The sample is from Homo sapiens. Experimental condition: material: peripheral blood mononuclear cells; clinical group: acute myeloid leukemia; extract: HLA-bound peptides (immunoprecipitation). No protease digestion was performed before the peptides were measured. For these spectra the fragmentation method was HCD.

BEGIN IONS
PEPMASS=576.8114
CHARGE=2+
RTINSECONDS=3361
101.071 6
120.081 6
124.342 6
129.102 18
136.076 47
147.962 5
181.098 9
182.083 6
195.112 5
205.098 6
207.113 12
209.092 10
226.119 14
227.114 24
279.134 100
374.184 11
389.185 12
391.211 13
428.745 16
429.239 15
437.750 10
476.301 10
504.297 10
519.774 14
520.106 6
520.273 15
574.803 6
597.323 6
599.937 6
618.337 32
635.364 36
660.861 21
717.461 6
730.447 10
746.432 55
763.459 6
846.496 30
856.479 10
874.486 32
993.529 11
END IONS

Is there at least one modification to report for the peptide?
Nope.

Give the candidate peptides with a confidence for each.
SRFLNKQPY (very strong, 99%)

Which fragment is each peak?
279.13: y2+
746.43: b6+
136.08: imm(Y)
874.49: b7+
618.34: b5+
846.50: a7+
227.11: b2-NH3+
428.75: b7-H2O++
429.24: b7-NH3++
226.12: QP internal
391.21: b3+
389.19: y3-H2O+
374.18: b3-NH3+
476.30: a4+
437.75: b7++
504.30: b4+
856.48: b7-H2O+
120.08: imm(F)
101.07: imm(Q)
182.08: y1+